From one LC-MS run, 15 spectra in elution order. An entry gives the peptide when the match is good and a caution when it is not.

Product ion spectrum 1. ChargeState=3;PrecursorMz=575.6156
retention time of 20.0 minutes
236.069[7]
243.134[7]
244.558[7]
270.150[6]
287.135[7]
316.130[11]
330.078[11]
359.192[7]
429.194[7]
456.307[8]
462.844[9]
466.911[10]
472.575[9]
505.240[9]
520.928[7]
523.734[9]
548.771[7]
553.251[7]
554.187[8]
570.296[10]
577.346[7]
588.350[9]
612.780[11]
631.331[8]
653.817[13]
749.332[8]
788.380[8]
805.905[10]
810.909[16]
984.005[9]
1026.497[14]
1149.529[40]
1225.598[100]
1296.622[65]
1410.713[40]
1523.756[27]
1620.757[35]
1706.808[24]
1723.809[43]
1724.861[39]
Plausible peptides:
  NSNLAGAAHEELQQSR, 0.90
Calculated mass: 1723.8238 Da
Interpreted peaks: b3 = 316.130 | y8-NH3++ = 505.240 | y15++ = 805.905 | y8 = 1026.497 | y11 = 1225.598 | y12 = 1296.622 | y14 = 1523.756

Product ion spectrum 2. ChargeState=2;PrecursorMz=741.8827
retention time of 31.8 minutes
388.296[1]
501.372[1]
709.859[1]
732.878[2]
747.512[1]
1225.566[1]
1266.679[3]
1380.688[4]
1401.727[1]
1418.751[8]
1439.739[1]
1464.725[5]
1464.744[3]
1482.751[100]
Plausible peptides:
  TDM(+15.99)ENEFVIIKK, 0.90
Calculated mass: 1481.7436 Da
Interpreted peaks: y3 = 388.296 | y4 = 501.372 | prec-H2O++ = 732.878 | y6 = 747.512 | y10 = 1266.679 | prec = 1482.751

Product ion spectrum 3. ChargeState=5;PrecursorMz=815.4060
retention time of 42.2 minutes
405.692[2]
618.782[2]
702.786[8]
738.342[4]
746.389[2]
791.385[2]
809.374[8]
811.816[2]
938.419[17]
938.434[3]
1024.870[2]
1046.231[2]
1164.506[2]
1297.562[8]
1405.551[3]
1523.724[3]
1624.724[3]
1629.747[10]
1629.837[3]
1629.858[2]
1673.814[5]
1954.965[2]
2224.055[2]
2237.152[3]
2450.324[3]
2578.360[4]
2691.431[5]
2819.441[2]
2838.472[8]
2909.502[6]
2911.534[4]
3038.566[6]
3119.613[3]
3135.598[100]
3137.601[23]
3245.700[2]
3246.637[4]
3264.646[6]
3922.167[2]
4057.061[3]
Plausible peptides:
  VHVSEEGAEPEAM(+15.99)LEVLGPKPALPAGTEDTAKEDAANRK, 0.90
Calculated mass: 4072.0059 Da
Interpreted peaks: b7 = 738.342 | y22+++ = 746.389 | b8 = 809.374 | prec-H2O^5 = 811.816 | b9 = 938.419 | b18-H2O++ = 938.434 | b11 = 1164.506 | b15 = 1624.724 | y16 = 1673.814 | y19 = 1954.965 | y22 = 2237.152 | y25 = 2578.360 | y26 = 2691.431 | y27 = 2838.472 | y28 = 2909.502 | y29 = 3038.566 | y30 = 3135.598 | y31-H2O = 3246.637 | y31 = 3264.646

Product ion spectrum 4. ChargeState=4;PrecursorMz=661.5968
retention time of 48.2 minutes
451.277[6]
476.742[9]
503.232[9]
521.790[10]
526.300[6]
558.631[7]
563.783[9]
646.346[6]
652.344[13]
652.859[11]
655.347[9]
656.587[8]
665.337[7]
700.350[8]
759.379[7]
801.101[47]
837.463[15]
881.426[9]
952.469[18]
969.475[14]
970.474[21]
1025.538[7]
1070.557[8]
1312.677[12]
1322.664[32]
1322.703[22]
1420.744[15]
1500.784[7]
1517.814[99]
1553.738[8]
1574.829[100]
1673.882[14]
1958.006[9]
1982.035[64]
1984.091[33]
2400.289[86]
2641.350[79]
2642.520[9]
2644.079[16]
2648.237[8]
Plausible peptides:
  DQPRPAFSAVGPNSVSRDNVVVFGK, 0.90
Calculated mass: 2642.3565 Da
Interpreted peaks: b9-H2O++ = 476.742 | y16+++ = 558.631 | b11++ = 563.783 | b6 = 665.337 | y16++ = 837.463 | b8-H2O = 881.426 | b9-H2O = 952.469 | b9 = 970.474 | y20++ = 1025.538 | y13 = 1420.744 | y14-NH3 = 1500.784 | y14 = 1517.814 | y15 = 1574.829 | y16 = 1673.882 | y23 = 2400.289

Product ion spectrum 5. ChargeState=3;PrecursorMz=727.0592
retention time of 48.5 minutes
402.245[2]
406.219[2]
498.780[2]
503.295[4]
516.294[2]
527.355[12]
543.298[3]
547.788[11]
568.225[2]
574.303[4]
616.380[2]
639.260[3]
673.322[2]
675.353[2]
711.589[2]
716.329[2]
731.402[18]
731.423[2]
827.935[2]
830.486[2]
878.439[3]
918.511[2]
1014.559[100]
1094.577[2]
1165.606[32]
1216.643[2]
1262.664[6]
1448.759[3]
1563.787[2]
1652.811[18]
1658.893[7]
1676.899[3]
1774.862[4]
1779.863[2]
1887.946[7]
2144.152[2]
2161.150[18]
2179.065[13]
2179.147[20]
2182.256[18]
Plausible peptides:
  KILATPPEEDAPSVDITNIR, 0.90
Calculated mass: 2178.1532 Da
Interpreted peaks: y3 = 402.245 | y9-H2O++ = 498.780 | y4 = 503.295 | b5 = 527.355 | y10++ = 543.298 | b10++ = 547.788 | int(PPEED) = 568.225 | b11-H2O++ = 574.303 | y5 = 616.380 | int(PPEEDA) = 639.260 | b13++ = 675.353 | y6 = 731.402 | y7 = 830.486 | y9 = 1014.559 | b10 = 1094.577 | b11 = 1165.606 | b12 = 1262.664 | b14 = 1448.759 | b15 = 1563.787 | y15 = 1652.811 | b16 = 1676.899 | prec = 2179.147

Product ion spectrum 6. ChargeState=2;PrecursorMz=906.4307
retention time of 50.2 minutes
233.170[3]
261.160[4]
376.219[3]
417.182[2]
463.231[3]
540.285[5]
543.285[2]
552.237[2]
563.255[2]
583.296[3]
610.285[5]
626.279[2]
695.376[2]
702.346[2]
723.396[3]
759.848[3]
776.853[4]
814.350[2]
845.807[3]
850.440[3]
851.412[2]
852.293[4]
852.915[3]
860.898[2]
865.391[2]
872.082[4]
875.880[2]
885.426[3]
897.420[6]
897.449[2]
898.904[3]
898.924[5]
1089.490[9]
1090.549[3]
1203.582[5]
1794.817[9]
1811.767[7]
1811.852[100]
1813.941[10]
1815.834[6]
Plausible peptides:
  SELEMVREDLSM(+15.99)TQK, 0.35
Interpreted peaks: y3 = 376.219 | y5 = 610.285 | prec-H2O++ = 897.420 | b9 = 1089.490 | prec = 1811.852

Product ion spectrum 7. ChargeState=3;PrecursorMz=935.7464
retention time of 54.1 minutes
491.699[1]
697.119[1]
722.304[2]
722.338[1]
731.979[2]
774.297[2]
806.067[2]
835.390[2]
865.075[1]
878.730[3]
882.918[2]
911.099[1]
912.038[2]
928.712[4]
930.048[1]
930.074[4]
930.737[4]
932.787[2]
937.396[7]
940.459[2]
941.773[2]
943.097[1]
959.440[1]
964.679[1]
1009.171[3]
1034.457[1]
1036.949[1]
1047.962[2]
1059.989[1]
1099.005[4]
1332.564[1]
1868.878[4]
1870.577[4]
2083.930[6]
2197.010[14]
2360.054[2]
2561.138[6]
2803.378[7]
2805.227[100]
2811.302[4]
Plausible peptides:
  DESNYLDDALM(+15.99)RQDAQDLYEAGEK, 0.60
Interpreted peaks: b6 = 722.304 | y14++ = 835.390 | y15-H2O++ = 882.918 | prec-NH3+++ = 930.074 | y19++ = 1099.005 | y18 = 2083.930 | y19 = 2197.010 | y20 = 2360.054 | y22 = 2561.138 | prec = 2805.227

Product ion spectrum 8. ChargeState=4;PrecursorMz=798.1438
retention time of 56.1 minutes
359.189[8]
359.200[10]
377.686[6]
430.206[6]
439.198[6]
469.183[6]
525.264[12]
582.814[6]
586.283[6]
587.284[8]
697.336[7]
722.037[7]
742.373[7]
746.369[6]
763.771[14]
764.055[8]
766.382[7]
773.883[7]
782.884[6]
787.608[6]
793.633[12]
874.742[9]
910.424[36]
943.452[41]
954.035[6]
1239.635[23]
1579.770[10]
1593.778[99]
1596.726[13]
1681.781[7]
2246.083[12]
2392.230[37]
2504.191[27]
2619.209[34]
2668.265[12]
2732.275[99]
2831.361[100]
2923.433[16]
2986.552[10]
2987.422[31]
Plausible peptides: no reliable match

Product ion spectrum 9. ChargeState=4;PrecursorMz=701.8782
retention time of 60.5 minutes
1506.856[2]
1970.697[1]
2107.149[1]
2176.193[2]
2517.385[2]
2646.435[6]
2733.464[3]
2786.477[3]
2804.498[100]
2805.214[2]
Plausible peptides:
  ASEDLLKEHYIDLKDRPFFAGLVK, 0.60
Interpreted peaks: y18 = 2176.193 | y21 = 2517.385 | y22 = 2646.435 | y23 = 2733.464 | prec = 2804.498

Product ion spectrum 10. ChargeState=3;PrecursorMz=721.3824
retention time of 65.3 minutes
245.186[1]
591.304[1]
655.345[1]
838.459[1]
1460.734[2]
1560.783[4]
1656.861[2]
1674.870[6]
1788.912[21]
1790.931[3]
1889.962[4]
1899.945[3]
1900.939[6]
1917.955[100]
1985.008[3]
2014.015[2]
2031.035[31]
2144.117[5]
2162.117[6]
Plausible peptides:
  VGEFSGANKEKLEATINELI, 0.90
Calculated mass: 2161.1267 Da
Interpreted peaks: y2 = 245.186 | b14 = 1460.734 | b16-H2O = 1656.861 | b16 = 1674.870 | b17 = 1788.912 | a18 = 1889.962 | b18-H2O = 1899.945 | b18-NH3 = 1900.939 | b18 = 1917.955 | b19-NH3 = 2014.015 | b19 = 2031.035

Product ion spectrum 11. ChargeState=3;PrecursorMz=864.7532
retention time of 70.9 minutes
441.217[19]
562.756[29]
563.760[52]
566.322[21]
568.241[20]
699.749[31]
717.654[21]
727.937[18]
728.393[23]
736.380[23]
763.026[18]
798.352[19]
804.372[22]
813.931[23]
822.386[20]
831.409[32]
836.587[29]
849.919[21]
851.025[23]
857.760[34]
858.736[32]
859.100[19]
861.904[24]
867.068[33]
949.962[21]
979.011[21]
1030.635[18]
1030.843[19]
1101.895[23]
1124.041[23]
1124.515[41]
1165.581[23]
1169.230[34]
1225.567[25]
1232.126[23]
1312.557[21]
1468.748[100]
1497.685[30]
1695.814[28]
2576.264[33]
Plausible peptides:
  TPFGAYGGLLKDFTPTDM(+15.99)AEFAAR, 0.60
Interpreted peaks: y10++ = 562.756 | prec-H2O+++ = 858.736 | y17++ = 949.962 | y21++ = 1124.041 | y10 = 1124.515 | y11 = 1225.567 | b14 = 1468.748

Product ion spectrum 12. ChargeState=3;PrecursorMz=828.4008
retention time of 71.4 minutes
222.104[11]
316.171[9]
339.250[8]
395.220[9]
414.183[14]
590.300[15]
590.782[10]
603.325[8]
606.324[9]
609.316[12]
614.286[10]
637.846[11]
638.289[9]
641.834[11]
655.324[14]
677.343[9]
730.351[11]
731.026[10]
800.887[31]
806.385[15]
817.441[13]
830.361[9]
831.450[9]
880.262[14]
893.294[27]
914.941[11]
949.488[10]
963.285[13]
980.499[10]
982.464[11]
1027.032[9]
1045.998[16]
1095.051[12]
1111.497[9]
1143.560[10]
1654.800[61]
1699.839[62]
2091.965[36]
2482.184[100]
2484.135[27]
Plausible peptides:
  FFVNFEVGQGQGADVAFHFNPR, 0.60
Interpreted peaks: b5-NH3 = 638.289 | b5 = 655.324 | y15++ = 800.887 | y17++ = 914.941 | y16 = 1699.839

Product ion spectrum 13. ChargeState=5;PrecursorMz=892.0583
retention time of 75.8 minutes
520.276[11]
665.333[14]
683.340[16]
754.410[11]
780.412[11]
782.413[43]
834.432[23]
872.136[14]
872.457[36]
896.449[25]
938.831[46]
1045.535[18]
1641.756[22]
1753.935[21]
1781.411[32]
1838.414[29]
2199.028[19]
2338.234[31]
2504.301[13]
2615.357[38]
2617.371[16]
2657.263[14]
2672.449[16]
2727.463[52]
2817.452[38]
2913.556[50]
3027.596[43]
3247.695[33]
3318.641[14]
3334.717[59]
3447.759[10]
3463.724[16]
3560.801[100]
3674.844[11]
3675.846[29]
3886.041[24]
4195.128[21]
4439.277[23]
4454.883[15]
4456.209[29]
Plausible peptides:
  VYGSYLVNPESGYNVSLLYDLENLPASKDSIVHQAGM(+15.99)LKR, 0.90
Calculated mass: 4455.2421 Da
Interpreted peaks: b6-H2O = 665.333 | b6 = 683.340 | a7 = 754.410 | b7 = 782.413 | y22+++ = 834.432 | y23+++ = 872.136 | b8 = 896.449 | y25+++ = 938.831 | y16 = 1753.935 | y21 = 2338.234 | y24 = 2727.463 | y26 = 2913.556 | y27 = 3027.596 | y29 = 3247.695 | y30 = 3334.717 | y31 = 3463.724 | y32 = 3560.801 | y33 = 3674.844 | y33 isotope = 3675.846

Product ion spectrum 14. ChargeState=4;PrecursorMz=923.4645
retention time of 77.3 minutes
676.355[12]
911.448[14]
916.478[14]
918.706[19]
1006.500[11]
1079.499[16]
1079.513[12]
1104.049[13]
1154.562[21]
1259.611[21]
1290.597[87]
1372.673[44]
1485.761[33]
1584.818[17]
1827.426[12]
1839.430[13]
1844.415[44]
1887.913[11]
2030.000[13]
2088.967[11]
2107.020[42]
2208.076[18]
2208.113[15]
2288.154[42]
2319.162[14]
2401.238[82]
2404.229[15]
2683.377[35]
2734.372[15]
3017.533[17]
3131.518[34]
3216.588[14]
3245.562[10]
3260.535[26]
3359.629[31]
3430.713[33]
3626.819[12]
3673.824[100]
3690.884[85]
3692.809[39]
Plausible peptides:
  M(+15.99)LAEDELRDAVLLVFANKQDLPNAM(+15.99)NAAEITDK, 0.90
Calculated mass: 3689.8281 Da
Interpreted peaks: y6 = 676.355 | y10 = 1079.499 | y12 = 1290.597 | b12 = 1372.673 | b13 = 1485.761 | b14 = 1584.818 | y19 = 2107.020 | b20 = 2288.154 | y21 = 2319.162 | b21 = 2401.238 | b24 = 2683.377 | y31 = 3430.713

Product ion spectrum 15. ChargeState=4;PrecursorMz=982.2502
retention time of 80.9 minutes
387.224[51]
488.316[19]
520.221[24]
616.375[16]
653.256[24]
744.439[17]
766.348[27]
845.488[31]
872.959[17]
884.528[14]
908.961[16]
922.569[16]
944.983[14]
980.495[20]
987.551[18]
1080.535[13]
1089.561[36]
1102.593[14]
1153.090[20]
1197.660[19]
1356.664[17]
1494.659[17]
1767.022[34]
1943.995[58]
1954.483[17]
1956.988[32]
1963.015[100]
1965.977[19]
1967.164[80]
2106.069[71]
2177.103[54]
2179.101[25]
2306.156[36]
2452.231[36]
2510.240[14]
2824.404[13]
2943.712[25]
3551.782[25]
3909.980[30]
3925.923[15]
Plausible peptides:
  (-17.03)-QVAGTM(+15.99)KLELAQYREVAAFAQFGSDLDAATQQLLSR, 0.90
Calculated mass: 3924.9680 Da
Interpreted peaks: y4 = 488.316 | y5 = 616.375 | y6 = 744.439 | y7 = 845.488 | b16++ = 908.961 | b27+++ = 980.495 | y9 = 987.551 | b20-NH3++ = 1080.535 | y10 = 1102.593 | b21++ = 1153.090 | y11-H2O = 1197.660 | b19 = 2106.069 | b20 = 2177.103 | b22 = 2452.231 | b26 = 2824.404 | b33 = 3551.782

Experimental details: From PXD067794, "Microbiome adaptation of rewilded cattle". The sample analysed here came from Bos taurus. The study examines the gut microbiome of a herd of rewilded cattle foraging on forest plants, grasses and seaweeds, using metagenomics, metaproteomics and plant DNA sequencing. Faecal samples from one collection period were analysed by metaproteomics to see which forages are digested and how microbial functions look. Experimental condition: material: feces; setting: rewilded free-ranging herd, forest and coastal foraging; extract: microbial cell protein, in-gel tryptic digest. The protease used was trypsin. The mass spectrometer was timsTOF Pro.